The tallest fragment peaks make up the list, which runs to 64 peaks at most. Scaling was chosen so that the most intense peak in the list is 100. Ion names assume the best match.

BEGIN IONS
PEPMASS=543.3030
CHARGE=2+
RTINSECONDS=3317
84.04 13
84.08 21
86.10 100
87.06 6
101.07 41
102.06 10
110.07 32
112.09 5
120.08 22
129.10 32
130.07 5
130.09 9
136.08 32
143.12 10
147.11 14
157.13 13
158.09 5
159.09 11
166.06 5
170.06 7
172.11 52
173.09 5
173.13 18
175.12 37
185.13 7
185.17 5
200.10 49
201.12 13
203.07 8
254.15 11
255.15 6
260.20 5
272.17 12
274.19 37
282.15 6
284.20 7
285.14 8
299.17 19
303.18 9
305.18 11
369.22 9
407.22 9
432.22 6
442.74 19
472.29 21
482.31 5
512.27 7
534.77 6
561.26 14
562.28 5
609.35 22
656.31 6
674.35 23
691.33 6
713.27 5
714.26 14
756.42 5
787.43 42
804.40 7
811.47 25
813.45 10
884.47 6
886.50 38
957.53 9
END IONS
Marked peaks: imm(E-H2O) at 84.04, imm(L/I) at 86.10, a1 at 101.07, imm(E) at 102.06, imm(R-NH3) at 112.09, y1-NH3 at 158.09, a2 at 172.11, y1 at 175.12, b2 at 200.10, int(AVL) at 284.20, b3 at 299.17, y3 at 432.22, y4 at 561.26, y5 at 674.35, y6 at 787.43, y7 at 886.50, y8 at 957.53
Best match: (cam)-AAVLLEQER
Conf.: moderate, 80%
Close rivals: none
Neutral mass: 1084.591 Da

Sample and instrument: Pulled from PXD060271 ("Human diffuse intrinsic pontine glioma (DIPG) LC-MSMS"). Taxonomy: Homo sapiens. Conditions of this sample: material: cells; extract: anti-Flag immunoprecipitation. The enzyme used for digestion was trypsin. Run on Q Exactive HF, fragmented with HCD.